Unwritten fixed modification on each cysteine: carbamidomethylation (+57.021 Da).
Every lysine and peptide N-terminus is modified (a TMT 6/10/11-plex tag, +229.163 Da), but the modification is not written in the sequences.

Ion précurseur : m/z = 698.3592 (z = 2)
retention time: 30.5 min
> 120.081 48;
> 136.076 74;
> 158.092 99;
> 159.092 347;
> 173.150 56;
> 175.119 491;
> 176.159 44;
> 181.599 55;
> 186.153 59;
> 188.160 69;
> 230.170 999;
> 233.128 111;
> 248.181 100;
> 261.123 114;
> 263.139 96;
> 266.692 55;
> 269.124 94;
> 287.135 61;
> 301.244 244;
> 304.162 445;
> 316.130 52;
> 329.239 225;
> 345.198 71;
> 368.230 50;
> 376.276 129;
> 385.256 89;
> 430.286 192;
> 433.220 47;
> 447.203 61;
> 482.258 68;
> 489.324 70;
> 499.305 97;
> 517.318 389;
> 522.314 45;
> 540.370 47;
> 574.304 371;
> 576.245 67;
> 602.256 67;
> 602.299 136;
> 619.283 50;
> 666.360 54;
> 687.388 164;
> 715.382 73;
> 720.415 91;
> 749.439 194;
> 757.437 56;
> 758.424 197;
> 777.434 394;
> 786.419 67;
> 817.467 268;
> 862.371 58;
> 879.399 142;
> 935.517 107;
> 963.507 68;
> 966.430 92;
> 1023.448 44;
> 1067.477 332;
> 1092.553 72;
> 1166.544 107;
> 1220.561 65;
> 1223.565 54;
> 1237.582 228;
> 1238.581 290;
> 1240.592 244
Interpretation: VTSPYWEER (almost certain, 99%)
Modified residues: only the fixed ones; Formula: C61[13C]4H95N14[15N]O19; Calculated monoisotopic mass: 1394.7033 Da; Error: +0.4 ppm; Explained intensity: 60%; Bond coverage: 7 of 8
Ions assigned: 136.076 -> imm(Y), 158.092 -> y1-NH3, 159.092 -> imm(W), 175.119 -> y1, 230.170 -> whole tag, 233.128 -> int. PY-CO, 261.123 -> int. PY, 287.135 -> y2-NH3, 301.244 -> a1, 304.162 -> y2, 316.130 -> int. WE, 329.239 -> b1, 430.286 -> b2, 447.203 -> int. PYW, 489.324 -> a3, 499.305 -> b3-H2O, 517.318 -> b3, 576.245 -> int. PYWE, 602.256 -> y4-NH3, 619.283 -> y4, 749.439 -> a5, 777.434 -> b5, 862.371 -> y6-NH3, 879.399 -> y6, 935.517 -> a6, 963.507 -> b6, 966.430 -> y7, 1067.477 -> y8, 1092.553 -> b7

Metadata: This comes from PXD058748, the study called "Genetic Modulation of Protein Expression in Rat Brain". Sample source (organism): Rattus norvegicus. Sample details: material: whole brain. Digest: trypsin. How were the spectra acquired? On Orbitrap Fusion, using HCD.